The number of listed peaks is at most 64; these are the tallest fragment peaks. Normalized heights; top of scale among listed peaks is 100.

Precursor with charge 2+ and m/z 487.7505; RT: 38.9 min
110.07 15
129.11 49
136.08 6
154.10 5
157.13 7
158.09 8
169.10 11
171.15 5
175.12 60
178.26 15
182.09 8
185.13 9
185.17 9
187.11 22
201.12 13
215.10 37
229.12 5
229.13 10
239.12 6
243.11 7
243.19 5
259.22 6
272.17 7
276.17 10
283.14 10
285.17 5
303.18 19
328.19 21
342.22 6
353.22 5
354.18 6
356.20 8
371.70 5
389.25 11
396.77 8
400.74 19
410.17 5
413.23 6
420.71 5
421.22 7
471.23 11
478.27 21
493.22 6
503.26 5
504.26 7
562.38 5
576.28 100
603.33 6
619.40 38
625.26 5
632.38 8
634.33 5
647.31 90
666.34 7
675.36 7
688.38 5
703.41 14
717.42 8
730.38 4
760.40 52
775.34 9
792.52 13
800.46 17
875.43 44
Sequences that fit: {"VDLASGEQR": "99%"}
Monoisotopic mass: 973.4829 Da
Precursor mass error: +3.7 ppm
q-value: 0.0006
Source protein: Glutathione S-transferase protein (gstch5, Q2KBA4)
Position in protein: 30-38
Taxon: Rhizobium etli
Stretches of unproven order: S5-E7
Assignments: 157.13 -> LA-CO internal, 158.09 -> y1-NH3, 175.12 -> y1, 185.13 -> LA internal, 187.11 -> a2, 201.12 -> DL-CO internal, 215.10 -> b2, 229.12 -> DL internal, 285.17 -> y2-H2O, 303.18 -> y2, 328.19 -> b3, 371.70 -> y7-H2O++, 471.23 -> y4-H2O, 576.28 -> y5, 647.31 -> y6, 760.40 -> y7, 875.43 -> y8

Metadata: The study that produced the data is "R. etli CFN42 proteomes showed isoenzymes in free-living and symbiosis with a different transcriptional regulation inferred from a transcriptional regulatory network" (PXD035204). In terms of species, the sample is from Rhizobium etli CFN 42. Sample conditions: strain: CFN42; material: bacteroids from root nodules; setting: symbiosis with Phaseolus vulgaris; time: 18 days post-inoculation. Protein cleavage by trypsin. Instrument and fragmentation method: LTQ, HCD.